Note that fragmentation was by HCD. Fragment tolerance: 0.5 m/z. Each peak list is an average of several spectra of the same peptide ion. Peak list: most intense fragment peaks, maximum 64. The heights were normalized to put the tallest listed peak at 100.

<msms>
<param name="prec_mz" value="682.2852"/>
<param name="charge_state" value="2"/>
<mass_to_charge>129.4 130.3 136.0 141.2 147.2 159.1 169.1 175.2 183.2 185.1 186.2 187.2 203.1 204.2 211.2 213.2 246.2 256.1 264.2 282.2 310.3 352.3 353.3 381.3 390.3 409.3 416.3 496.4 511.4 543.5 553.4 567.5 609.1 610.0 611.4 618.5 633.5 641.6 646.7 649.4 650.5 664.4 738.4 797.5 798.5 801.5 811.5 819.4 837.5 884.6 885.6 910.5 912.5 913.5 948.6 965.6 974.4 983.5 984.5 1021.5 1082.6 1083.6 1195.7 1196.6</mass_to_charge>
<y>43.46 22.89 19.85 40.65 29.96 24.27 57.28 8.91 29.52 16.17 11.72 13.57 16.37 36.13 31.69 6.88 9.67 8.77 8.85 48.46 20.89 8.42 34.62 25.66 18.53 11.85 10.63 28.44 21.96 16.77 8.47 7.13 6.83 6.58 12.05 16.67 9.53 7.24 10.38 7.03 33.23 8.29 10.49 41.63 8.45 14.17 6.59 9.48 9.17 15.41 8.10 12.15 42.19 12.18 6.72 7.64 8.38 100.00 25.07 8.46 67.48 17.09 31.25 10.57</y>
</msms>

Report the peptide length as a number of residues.
The peptide has 10 residues.

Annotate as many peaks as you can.
147.2 is y1 +K | 204.2 is y2 +G | 390.3 is y3 +W | 553.4 is y4 +Y | 801.5 is y6 +TF | 948.6 is y7 +M(ox) | 543.5 is y8²⁺ +H | 416.3 is b3 +MM(ox)H | 664.4 is b5 +M(ox)T | 811.5 is b6 +F | 974.4 is b7 +Y | 609.1 is b9²⁺ +WG | 187.2 is y2-NH3 | 136.0 is imm. Y | 159.1 is imm. W

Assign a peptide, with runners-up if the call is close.
MM(ox)HM(ox)TFYWGK
Match confidence: highly likely
Competing matches: M(ox)MHM(ox)TFYWGK (less likely)
The doubt is over which residue is modified.

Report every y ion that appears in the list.
y1, y2, y3, y4, y6, y7 and y8.

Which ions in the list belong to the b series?
b3, b5, b6, b7 and b9.

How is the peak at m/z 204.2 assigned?
Peak at m/z 204.2, assigned y2: the last 2 residues (GK), charge 1+.